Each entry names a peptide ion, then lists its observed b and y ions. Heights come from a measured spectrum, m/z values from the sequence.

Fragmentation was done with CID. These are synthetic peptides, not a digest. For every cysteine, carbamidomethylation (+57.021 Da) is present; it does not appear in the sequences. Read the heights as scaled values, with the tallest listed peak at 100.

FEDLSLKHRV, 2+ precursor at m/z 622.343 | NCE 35
[
  274.187[15] y2
  277.118[17] b2
  326.716[1] y5^2
  370.232[8] y6^2
  392.145[43] b3
  411.246[100] y3
  417.224[1] b7^2
  426.774[49] y7^2
  484.288[73] y8^2
  485.753[1] b8^2
  505.229[11] b4
  539.341[51] y4
  548.809[16] y9^2
  563.804[61] b9^2
  592.261[10] b5
  652.425[28] y5
  705.345[13] b6
  739.457[54] y6
  833.440[8] b7
  852.541[15] y7
  967.568[21] y8
  970.499[1] b8
  1096.611[1] y9
  1126.600[1] b9
]

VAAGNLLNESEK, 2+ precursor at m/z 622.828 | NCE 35
[
  242.150[6] b3
  276.155[2] y2
  299.171[3] b4
  360.182[1] y6^2
  363.187[20] y3
  413.214[7] b5
  473.746[5] y8^2
  492.230[15] y4
  502.256[2] y9^2
  526.298[17] b6
  537.775[69] y10^2
  573.293[16] y11^2
  606.273[73] y5
  639.382[7] b7
  719.357[100] y6
  753.425[3] b8
  832.441[30] y7
  882.468[9] b9
  946.484[18] y8
  969.500[2] b10
  1003.505[37] y9
  1074.543[54] y10
  1098.543[7] b11
  1145.580[5] y11
]

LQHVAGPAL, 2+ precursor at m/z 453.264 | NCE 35
[
  132.102[4] y1
  203.139[5] y2
  242.150[3] b2
  275.161[1] b5^2
  300.192[17] y3
  303.672[1] b6^2
  332.692[1] y7^2
  352.198[19] b7^2
  357.213[38] y4
  379.209[29] b3
  387.716[100] b8^2
  396.722[18] y8^2
  428.250[25] y5
  478.277[23] b4
  527.319[8] y6
  549.314[42] b5
  606.336[23] b6
  664.378[9] y7
  703.389[5] b7
  774.426[41] b8
  792.436[4] y8
]

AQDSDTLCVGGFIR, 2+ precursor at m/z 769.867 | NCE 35
[
  288.203[6] y2
  315.130[6] b3
  402.162[3] b4
  435.271[8] y3
  461.252[1] y8^2
  492.293[21] y4
  517.189[10] b5
  549.314[100] y5
  569.290[1] y10^2
  618.237[9] b6
  648.383[38] y6
  670.319[4] y12^2
  731.321[27] b7
  734.348[4] y13^2
  808.413[86] y7
  891.351[13] b8
  921.497[30] y8
  990.420[33] b9
  1022.545[26] y9
  1047.441[11] b10
  1104.463[5] b11
  1137.572[15] y10
  1224.604[16] y11
  1251.531[7] b12
  1339.631[36] y12
  1364.615[11] b13
]